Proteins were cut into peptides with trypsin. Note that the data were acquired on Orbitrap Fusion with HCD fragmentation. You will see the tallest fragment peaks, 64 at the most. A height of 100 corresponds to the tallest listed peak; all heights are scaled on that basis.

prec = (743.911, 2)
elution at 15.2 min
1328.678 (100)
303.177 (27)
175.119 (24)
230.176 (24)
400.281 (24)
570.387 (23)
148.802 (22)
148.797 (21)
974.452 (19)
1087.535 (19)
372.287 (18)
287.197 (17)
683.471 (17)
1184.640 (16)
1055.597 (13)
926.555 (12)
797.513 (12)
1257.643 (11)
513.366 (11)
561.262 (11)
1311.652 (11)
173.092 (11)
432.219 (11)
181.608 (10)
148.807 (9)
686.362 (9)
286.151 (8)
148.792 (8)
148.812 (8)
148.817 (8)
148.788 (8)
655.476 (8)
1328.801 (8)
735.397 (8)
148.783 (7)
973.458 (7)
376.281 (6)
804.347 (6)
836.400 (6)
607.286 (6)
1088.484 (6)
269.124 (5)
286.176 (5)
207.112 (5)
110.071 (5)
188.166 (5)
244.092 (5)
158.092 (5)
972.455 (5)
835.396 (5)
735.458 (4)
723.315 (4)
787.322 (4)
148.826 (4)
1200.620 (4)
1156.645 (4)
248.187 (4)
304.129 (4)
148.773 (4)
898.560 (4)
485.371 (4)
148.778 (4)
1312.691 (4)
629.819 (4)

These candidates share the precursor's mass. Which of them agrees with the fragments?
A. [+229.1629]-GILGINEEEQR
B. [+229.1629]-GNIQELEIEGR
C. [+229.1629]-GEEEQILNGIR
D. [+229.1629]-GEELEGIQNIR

It's A: [+229.1629]-GILGINEEEQR.

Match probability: 99%
Assigned peaks:
158.09,y(1)-NH3
175.12,y(1)
244.09,internal NE
286.15,y(2)-NH3
303.18,y(2)
432.22,y(3)
561.26,y(4)
683.47,b(5)
735.40,parent-NH3++
787.32,y(6)-NH3
797.51,b(6)
804.35,y(6)
898.56,a(7)
926.56,b(7)
974.45,y(8)
1055.60,b(8)
1087.54,y(9)
1156.65,a(9)
1184.64,b(9)
1200.62,y(10)
1312.69,b(10)